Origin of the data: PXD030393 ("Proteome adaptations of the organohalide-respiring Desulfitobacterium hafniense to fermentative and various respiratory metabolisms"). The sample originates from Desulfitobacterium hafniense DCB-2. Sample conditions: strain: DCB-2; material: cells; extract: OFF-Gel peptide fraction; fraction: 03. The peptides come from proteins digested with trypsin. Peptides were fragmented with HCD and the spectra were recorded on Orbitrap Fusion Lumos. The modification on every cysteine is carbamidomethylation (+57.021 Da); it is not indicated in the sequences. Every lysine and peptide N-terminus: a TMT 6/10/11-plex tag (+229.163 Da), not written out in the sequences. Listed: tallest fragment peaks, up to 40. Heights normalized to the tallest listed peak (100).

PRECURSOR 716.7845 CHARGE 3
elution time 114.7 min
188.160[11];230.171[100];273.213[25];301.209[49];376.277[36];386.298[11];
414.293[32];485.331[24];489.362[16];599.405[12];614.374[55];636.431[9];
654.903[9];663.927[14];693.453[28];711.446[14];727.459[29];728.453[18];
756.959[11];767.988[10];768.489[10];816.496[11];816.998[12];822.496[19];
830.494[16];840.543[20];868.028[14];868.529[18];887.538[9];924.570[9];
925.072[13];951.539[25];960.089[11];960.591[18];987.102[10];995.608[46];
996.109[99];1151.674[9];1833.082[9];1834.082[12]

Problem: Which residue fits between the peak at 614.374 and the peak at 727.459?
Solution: Difference 113.085, in line with leucine or isoleucine (L/I) (residue mass 113.084).

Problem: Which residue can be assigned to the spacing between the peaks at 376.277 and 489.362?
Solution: The peaks are 113.085 apart, matching leucine or isoleucine (L/I) with residue mass 113.084.

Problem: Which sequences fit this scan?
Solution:
1. AIAEILKEEGFIK, probability 99%

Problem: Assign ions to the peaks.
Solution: 230.171: whole tag, 273.213: a1, 301.209: b1, 376.277: y1, 386.298: a2, 414.293: b2, 485.331: b3, 489.362: y2, 599.405: b7 2+, 614.374: b4, 636.431: y3, 654.903: y7 2+, 663.927: b8 2+, 693.453: y4, 711.446: y8 2+, 727.459: b5, 728.453: b9 2+, 756.959: b10 2+, 767.988: y9 2+, 768.489: y9 2+ isotope, 822.496: y5, 830.494: b11 2+, 840.543: b6, 868.028: y11 2+, 868.529: y11 2+ isotope, 924.570: y12 2+, 925.072: y12 2+ isotope, 951.539: y6